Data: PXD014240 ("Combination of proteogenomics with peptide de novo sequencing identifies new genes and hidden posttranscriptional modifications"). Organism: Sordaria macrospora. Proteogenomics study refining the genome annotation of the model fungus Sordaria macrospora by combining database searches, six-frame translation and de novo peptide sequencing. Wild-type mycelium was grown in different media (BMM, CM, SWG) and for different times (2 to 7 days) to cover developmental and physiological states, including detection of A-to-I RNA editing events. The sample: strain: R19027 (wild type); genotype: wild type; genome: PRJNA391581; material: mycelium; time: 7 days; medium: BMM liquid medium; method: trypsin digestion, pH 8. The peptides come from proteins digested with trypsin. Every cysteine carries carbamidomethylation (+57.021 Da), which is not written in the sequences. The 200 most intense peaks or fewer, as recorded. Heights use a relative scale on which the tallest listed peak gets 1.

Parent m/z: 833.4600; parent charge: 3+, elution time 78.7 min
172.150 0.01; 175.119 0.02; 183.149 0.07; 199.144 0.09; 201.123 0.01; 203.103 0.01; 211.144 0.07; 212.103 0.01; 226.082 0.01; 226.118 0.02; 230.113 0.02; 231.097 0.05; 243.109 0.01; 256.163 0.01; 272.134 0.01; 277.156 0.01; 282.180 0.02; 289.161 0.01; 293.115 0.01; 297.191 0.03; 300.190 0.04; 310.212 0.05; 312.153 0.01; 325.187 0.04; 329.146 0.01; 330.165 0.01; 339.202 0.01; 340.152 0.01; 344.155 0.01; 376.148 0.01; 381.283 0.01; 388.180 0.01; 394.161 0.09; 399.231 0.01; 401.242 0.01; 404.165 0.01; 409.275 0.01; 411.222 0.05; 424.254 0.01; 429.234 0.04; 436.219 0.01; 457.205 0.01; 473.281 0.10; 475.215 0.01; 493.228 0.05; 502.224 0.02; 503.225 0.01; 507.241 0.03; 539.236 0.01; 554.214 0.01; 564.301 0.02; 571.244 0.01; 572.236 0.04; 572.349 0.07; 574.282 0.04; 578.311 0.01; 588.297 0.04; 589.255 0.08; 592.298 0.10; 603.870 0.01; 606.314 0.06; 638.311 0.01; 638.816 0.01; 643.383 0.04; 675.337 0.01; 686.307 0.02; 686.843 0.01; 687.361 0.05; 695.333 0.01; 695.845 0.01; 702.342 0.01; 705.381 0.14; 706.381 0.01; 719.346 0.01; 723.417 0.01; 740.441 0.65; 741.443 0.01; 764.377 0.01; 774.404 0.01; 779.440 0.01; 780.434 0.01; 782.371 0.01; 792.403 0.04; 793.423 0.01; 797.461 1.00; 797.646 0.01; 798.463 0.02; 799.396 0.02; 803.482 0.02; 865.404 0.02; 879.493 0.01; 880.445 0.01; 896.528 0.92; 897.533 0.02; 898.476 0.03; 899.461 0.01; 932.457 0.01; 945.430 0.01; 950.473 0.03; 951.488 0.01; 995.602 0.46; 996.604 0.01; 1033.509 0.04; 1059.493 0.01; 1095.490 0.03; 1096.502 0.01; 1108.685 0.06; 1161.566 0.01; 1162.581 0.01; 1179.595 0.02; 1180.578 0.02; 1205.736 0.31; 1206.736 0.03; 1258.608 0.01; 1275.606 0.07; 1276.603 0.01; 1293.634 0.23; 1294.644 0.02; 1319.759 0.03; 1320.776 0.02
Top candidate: VVTEYISGTTQNPLVVGPAVALNR (high)
Chemical formula: C111H184N30O35 | Explained intensity: 88% | Backbone bonds with an ion: 19 of 23 | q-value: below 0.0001 | Measured neutral mass: 2497.358 Da | Order not fixed by the main ion series: G8-T9, T10-Q11, A21-L22
Fragment ions: 175.119 y1; 289.161 y2; 473.281 y4; 572.349 y5; 643.383 y6; 740.441 y7; 797.461 y8; 399.231 y8^2+; 896.528 y9; 995.602 y10; 1108.685 y11; 1205.736 y12; 1319.759 y13; 199.144 b2; 300.190 b3; 429.234 b4; 592.298 b5; 705.381 b6; 792.403 b7; 950.473 b9; 1179.595 b11; 1293.634 b12; 272.134 y2-17; 723.417 y7-17; 780.434 y8-17; 879.493 y9-17; 282.180 b3-18; 411.222 b4-18; 574.282 b5-18; 687.361 b6-18; 774.404 b7-18; 932.457 b9-18; 1033.509 b10-18; 1161.566 b11-18; 1275.606 b12-18; 564.301 a5; 183.149 int(PL-28); 201.123 int(VT); 203.103 int(TT); 211.144 int(PL); 212.103 int(NP); 226.118 int(GPA); 230.113 int(TQ); 231.097 int(TE); 243.109 int(QN); 256.163 int(VVG); 277.156 int(YI); 293.115 int(EY); 310.212 int(PLV); 312.153 int(VTE-18); 325.187 int(NPL); 330.165 int(VTE); 339.202 int(PAVA); 344.155 int(TQN); 376.148 int(TEY-18); 388.180 int(GTTQ); 394.161 int(TEY); 424.254 int(NPLV); 493.228 int(VTEY); 507.241 int(TEYI); 706.381 b6 13C; 741.443 y7 13C; 798.463 y8 13C; 897.533 y9 13C; 996.604 y10 13C; 1206.736 y12 13C; 1276.603 b12-18 13C; 1294.644 b12 13C